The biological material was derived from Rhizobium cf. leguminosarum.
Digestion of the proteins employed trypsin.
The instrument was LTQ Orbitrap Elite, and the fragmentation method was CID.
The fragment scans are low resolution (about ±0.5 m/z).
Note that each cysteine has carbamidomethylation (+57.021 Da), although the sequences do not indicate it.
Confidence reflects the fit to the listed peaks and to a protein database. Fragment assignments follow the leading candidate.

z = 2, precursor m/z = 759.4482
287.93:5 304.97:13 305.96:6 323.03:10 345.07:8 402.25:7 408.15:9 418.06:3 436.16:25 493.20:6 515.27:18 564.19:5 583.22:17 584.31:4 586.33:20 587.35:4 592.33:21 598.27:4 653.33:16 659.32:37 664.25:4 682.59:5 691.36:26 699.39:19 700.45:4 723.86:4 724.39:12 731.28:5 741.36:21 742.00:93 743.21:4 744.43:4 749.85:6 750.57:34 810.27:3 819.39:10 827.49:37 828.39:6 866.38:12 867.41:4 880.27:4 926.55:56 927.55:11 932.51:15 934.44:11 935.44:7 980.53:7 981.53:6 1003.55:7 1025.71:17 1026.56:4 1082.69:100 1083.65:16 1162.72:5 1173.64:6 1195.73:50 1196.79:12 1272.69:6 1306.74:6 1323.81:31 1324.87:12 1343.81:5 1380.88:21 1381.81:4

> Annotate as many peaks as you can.
y3+ 345.07, y5+ 515.27, y6+ 586.33, y7+ 699.39, y8+ 827.49, y9+ 926.55, y10+ 1025.71, y11+ 1082.69, y12+ 1195.73, y12++ 598.27, y13+ 1323.81, y14+ 1380.88, b3+ 323.03, b4+ 436.16, b5+ 493.20, b6+ 592.33, b7+ 691.36, b8+ 819.39, b9+ 932.51, b10+ 1003.55, b12+ 1173.64, b13+ 1272.69, b14+ 1343.81, y13-NH3+ 1306.74, b3-H2O+ 304.97, b4-H2O+ 418.06, a4+ 408.15, precursor-H2O++ 750.57, y6+ iso1 587.35, y7+ iso1 700.45, y8+ iso1 828.39, y9+ iso1 927.55, y10+ iso1 1026.56, y11+ iso1 1083.65, y12+ iso1 1196.79, y13+ iso1 1324.87, y14+ iso1 1381.81

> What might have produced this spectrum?
HGQIGVVQIAGLVAR (confidence 99%)

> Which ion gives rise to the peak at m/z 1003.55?
The ion b10+ gives the peak at m/z 1003.55; it corresponds to the first 10 residues (HGQIGVVQIA), charge 1+.